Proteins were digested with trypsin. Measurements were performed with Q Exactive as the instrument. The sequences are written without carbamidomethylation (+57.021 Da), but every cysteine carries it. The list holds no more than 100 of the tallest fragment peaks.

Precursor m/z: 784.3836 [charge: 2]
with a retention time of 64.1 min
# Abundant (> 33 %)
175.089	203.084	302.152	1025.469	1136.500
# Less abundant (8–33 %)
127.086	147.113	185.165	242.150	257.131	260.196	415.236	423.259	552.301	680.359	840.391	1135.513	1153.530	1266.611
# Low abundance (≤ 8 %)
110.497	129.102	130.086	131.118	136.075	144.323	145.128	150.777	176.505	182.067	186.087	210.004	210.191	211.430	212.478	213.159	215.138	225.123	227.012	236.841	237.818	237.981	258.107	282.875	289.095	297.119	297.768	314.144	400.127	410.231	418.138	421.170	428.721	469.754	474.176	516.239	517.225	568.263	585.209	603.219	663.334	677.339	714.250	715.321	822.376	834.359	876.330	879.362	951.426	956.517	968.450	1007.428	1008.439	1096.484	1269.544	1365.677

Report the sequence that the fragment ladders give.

The precursor appears at m/z 784.3836 with charge 2+; its neutral mass is 1566.753 Da.

Here is the y series, read from the C-terminus and starting from water plus a proton (19.018):
y1 147.113: +128.095 = K
y2 260.196: +113.083 = L/I
y3 423.259: +163.063 = Y
y4 552.301: +129.042 = E
y5 680.359: +128.058 = Q
y6 840.391: +160.032 = C(+57.02)
y7 968.450: +128.059 = Q
y8 1025.469: +57.019 = G
y9 1153.530: +128.061 = Q
y10 1266.611: +113.081 = L/I
y11 1365.677: +99.066 = V
Last y ion to MH+: 202.08 = tentatively A + M, or T + T, order unknown

b ions: N-terminus first, starting mass one proton (1.007):
b2 203.084: +202.077 = tentatively A + M, or D + S, or T + T, order unknown
b3 302.152: +99.068 = V
b4 415.236: +113.084 = L/I

Reading, N- to C-terminus: [gap 202.077]VLQGQCQEYLK (unresolved stretches are given as masses). Read L as L or I.

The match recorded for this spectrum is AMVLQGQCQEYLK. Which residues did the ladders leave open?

Gap 202.077 -> AM (202.078)
Whole peptide: calculated 1566.753 Da, measured 1566.753.

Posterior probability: 99%
Peak assignments:
| m/z | ion |
|---|---|
| 129.102 | y1-H2O |
| 130.086 | y1-NH3 |
| 136.075 | imm(Y) |
| 147.113 | y1 |
| 175.089 | a2 |
| 185.165 | int. VL-CO |
| 186.087 | int. QG |
| 203.084 | b2 |
| 213.159 | int. VL |
| 242.150 | int. LQ |
| 258.107 | int. QE |
| 260.196 | y2 |
| 289.095 | int. QC |
| 302.152 | b3 |
| 314.144 | int. QGQ |
| 400.127 | int. CQE-H2O |
| 415.236 | b4 |
| 418.138 | int. CQE |
| 421.170 | int. QEY |
| 423.259 | y3 |
| 474.176 | int. QGQC |
| 552.301 | y4 |
| 568.263 | y9-H2O^2 |
| 663.334 | y5-NH3 |
| 680.359 | y5 |
| 822.376 | y6-H2O |
| 840.391 | y6 |
| 951.426 | y7-NH3 |
| 968.450 | y7 |
| 1008.439 | y8-NH3 |
| 1025.469 | y8 |
| 1135.513 | y9-H2O |
| 1136.500 | y9-NH3 |
| 1153.530 | y9 |
| 1266.611 | y10 |
| 1365.677 | y11 |